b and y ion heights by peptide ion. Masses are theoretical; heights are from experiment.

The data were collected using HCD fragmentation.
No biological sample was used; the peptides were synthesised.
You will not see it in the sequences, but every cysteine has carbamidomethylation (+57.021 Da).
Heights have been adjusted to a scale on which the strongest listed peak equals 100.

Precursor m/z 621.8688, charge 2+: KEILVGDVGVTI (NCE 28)
132.102 15 y1
233.150 100 y2
258.145 8 b2
332.218 2 y3
371.229 11 b3
378.219 1 b7++
389.239 1 y4
427.753 1 b8++
456.263 5 b9++
484.313 9 b4
488.308 2 y5
505.798 2 b10++
556.322 18 b11++
583.381 27 b5
640.403 5 b6
660.356 3 y7
755.430 13 b7
759.425 3 y8
854.498 16 b8
872.509 1 y9
911.520 48 b9
1010.588 77 b10
1111.636 14 b11

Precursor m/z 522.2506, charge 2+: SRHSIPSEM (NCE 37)
150.058 30 y1
234.619 5 b4++
244.140 14 b2
279.101 5 y2
291.161 7 b5++
339.688 2 b6++
366.133 7 y3
381.199 7 b3
447.725 2 b8++
463.186 28 y4
468.231 45 b4
581.315 100 b5
678.368 3 b6
765.400 10 b7
894.443 12 b8

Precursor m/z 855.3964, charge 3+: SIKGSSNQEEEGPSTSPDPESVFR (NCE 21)
175.119 2 y1
201.123 3 b2
322.187 7 y2
367.695 9 y6++
401.706 2 b8++
466.228 2 b9++
473.272 2 b5
473.735 33 y8++
508.288 3 y4
517.251 13 y9++
530.749 5 b10++
595.270 7 b11++
623.781 9 b12++
659.817 47 y12++
672.307 3 b13++
688.328 33 y13++
715.823 10 b14++
734.383 32 y6
752.849 11 y14++
766.347 11 b15++
802.405 6 b8
809.863 29 b16++
817.371 6 y15++
849.410 40 y7
881.892 2 y16++
915.903 12 b18++
931.448 8 b9
946.463 100 y8
1033.495 38 y9
1046.459 3 y19++
1060.491 9 b10
1134.543 11 y10
1189.533 17 b11
1195.535 5 b23++
1221.575 4 y11
1246.555 20 b12
1318.627 10 y12
1375.649 6 y13
1531.687 2 b15
1618.719 5 b16

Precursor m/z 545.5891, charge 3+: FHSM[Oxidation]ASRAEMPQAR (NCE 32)
175.119 12 y1
285.135 64 b2
372.167 3 b3
374.215 2 y3
471.267 8 y4
517.230 3 b9++
523.264 5 y9++
558.783 10 y10++
582.750 2 b10++
602.308 9 y5
632.300 12 y11++
675.816 100 y12++
731.350 2 y6
744.346 7 y13++
802.388 5 y7

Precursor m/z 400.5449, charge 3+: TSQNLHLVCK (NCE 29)
147.113 50 y1
189.087 24 b2
307.143 100 y2
328.681 41 y5++
385.223 11 y6++
406.212 51 y3
431.188 2 b4
442.245 23 y7++
447.246 2 b8++
519.296 56 y4
549.790 57 y9++
656.355 67 y5
769.439 21 y6
883.482 31 y7

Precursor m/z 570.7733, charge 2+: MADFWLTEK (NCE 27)
147.113 4 y1
203.085 40 b2
276.155 4 y2
318.112 25 b3
377.203 19 y3
412.221 1 y6++
465.180 3 b4
469.735 1 y7++
490.287 16 y4
505.253 1 y8++
651.260 3 b5
676.366 30 y5
764.344 2 b6
823.435 28 y6
865.391 1 b7
938.462 100 y7
994.434 1 b8
1009.499 70 y8

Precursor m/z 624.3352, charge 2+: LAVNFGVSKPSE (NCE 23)
148.060 4 y1
185.128 41 b2
235.092 2 y2
284.197 22 b3
332.145 52 y3
398.240 17 b4
425.719 2 y8++
458.766 1 b9++
460.240 15 y4
482.740 6 y9++
507.293 2 b10++
532.275 34 y10++
545.308 27 b5
547.272 49 y5
550.809 3 b11++
567.793 4 y11++
602.330 8 b6
646.341 16 y6
701.398 15 b7
703.362 100 y7
788.430 6 b8
850.430 39 y8
916.525 22 b9
964.473 56 y9
1013.578 1 b10
1063.542 23 y10
1100.610 2 b11
1134.579 5 y11

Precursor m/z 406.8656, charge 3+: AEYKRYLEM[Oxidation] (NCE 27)
166.053 71 y1
201.087 70 b2
295.096 6 y2
324.677 2 b5++
364.150 3 b3
406.208 6 b6++
428.223 8 y6++
462.751 13 b7++
492.245 6 b4
509.755 100 y7++
527.272 58 b8++
574.276 39 y8++
648.346 3 b5
727.344 9 y5
811.410 3 b6
855.439 7 y6
924.494 2 b7

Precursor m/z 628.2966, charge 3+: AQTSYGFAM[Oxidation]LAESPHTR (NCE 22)
175.119 1 y1
200.103 38 b2
255.643 1 y4++
276.167 1 y2
299.159 2 y5++
301.151 7 b3
388.183 1 b4
455.741 1 y8++
510.278 9 y4
529.258 3 y9++
551.246 2 b5
564.777 6 y10++
597.310 8 y5
608.267 1 b6
638.311 6 y11++
666.822 24 y12++
726.353 10 y6
748.354 18 y13++
791.870 27 y14++
797.390 9 y7
842.393 100 y15++
910.474 5 y8
973.408 1 b9
1057.510 1 y9

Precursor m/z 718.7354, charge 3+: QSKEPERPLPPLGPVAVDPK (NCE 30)
147.113 12 y1
216.098 7 b2
244.166 100 y2
344.193 3 b3
359.193 3 y3
363.213 2 y7++
428.220 2 b7++
473.235 7 b4
529.298 2 y5
533.288 2 b9++
545.319 7 y11++
581.814 2 b10++
715.394 3 b13++
725.419 3 y7
782.441 5 y8
813.454 5 b15++
841.485 20 y16++
848.973 6 b16++
898.507 2 b17++
906.007 5 y17++
956.020 10 b18++
970.054 7 y18++
992.578 6 y10
1065.569 6 b9
1089.630 3 y11
1372.758 3 b12

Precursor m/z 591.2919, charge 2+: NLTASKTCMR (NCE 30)
175.119 8 y1
228.134 42 b2
329.182 10 b3
391.686 11 y6++
427.205 10 y7++
466.190 8 y3
477.728 79 y8++
487.251 2 b5
534.270 19 y9++
567.238 27 y4
695.333 18 y5
782.365 54 y6
853.402 63 y7
954.450 100 y8

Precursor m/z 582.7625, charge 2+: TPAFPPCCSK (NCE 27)
147.113 6 y1
199.108 11 b2
270.145 22 b3
374.659 8 y6++
417.213 21 b4
448.194 3 y7++
514.266 2 b5
532.239 19 y9++
651.259 7 y5
748.312 100 y6
895.380 16 y7
966.417 12 y8

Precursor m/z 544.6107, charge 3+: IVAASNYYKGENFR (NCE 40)
175.119 53 y1
213.160 37 b2
283.140 4 y4++
284.197 3 b3
322.187 11 y2
375.698 8 y6++
436.230 19 y3
457.230 4 y7++
538.762 13 y8++
565.273 10 y4
595.783 9 y9++
622.294 100 y5
639.299 22 y10++
674.818 9 y11++
710.336 17 y12++
750.389 65 y6
913.453 59 y7
1076.516 21 y8
1190.559 5 y9
1277.591 7 y10

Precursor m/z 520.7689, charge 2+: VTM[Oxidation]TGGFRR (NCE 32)
175.119 100 y1
201.123 35 b2
347.193 16 y6++
420.711 30 y7++
471.235 66 y8++
592.331 19 y5
693.379 26 y6